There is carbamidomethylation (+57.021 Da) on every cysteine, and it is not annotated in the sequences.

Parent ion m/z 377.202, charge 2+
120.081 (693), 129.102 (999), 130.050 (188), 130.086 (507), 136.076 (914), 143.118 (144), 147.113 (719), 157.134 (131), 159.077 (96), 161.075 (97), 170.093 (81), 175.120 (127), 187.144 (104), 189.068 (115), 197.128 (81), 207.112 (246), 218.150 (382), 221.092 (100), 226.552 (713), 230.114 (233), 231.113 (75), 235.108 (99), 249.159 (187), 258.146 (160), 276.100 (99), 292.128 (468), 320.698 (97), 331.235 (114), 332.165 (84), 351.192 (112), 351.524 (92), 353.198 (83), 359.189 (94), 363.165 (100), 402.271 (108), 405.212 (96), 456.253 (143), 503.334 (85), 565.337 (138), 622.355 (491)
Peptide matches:
#1 MGYAIAK	secure
Modifications: none
Theoretical neutral mass: 752.3891 Da
Share of listed intensity explained: 54%
Cleavages seen: 6 of 6
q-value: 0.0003
From protein: Coenzyme A biosynthesis bifunctional protein CoaBC (coaBC, H9UDH5)
Species: Fervidobacterium pennivorans
Neutral mass: 752.389 Da
Order not shown by the fragments: none
Ions assigned:
y1-H2O+: 129.102
y1-NH3+: 130.086
imm(Y): 136.076
y1+: 147.113
a2+: 161.075
b2+: 189.068
y2+: 218.150
int GYA: 292.128
y3+: 331.235
y4+: 402.271
int GYAI: 405.212
y5+: 565.337
y6+: 622.355

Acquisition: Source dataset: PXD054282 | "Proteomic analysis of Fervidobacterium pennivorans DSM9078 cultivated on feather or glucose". Derived from Fervidobacterium pennivorans DSM 9078. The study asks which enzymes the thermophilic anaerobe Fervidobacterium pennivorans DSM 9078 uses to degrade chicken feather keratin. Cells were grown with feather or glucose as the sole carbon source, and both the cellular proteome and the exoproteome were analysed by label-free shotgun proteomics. Sample details: strain: DSM 9078; genome: CP003260. Proteolysis was carried out with trypsin. Spectra from Orbitrap Exploris 480.